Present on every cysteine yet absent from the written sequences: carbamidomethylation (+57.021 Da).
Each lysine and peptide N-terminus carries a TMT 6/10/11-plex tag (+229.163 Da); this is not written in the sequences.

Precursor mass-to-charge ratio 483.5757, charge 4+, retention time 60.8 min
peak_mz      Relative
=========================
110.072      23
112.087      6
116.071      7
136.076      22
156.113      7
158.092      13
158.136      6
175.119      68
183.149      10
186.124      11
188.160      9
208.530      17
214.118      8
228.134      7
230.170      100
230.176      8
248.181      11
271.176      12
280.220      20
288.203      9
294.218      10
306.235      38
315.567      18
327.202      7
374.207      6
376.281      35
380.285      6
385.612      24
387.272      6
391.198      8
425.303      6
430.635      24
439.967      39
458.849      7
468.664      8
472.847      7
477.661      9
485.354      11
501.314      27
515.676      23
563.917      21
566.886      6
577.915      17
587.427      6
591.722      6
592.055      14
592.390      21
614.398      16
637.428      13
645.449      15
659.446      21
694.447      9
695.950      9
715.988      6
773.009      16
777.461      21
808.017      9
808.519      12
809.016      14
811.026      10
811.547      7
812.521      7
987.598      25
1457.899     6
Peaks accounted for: [(230.170, "intact tag"), (175.119, "y1"), (439.967, "b5+++"), (501.314, "y4"), (987.598, "y8"), (385.612, "b4+++"), (515.676, "b7+++"), (136.076, "imm. Y"), (659.446, "b5++"), (777.461, "y6"), (315.567, "b2+++"), (577.915, "b4++"), (614.398, "y5"), (773.009, "b7++"), (158.092, "y1-NH3"), (271.176, "y2-NH3"), (186.124, "internal NV-CO"), (294.218, "b1++"), (477.661, "b6+++"), (288.203, "y2"), (214.118, "internal NV"), (391.198, "internal YIN"), (228.134, "internal IN"), (327.202, "internal INV"), (472.847, "b2++"), (374.207, "internal PIY"), (587.427, "b1"), (715.988, "b6++"), (112.087, "imm. R-NH3"), (387.272, "y3")]
Candidate peptides:
1. KKPIYINVIR - firm, 99%
Mods: only the fixed ones
Elemental formula: C83[13C]12H162N19[15N]3O19
Mass error: +1.9 ppm
Intensity explained: 57%
Backbone bonds with an ion: 8 of 9
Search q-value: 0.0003
Taxon: Homo sapiens
Neutral mass: 1930.274 Da

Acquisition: Origin (species): Homo sapiens. The sample: run type: fraction series; material: cells; fraction: 8. Digested with trypsin. The fragmentation method was HCD, and the measurements were made on Q Exactive HF.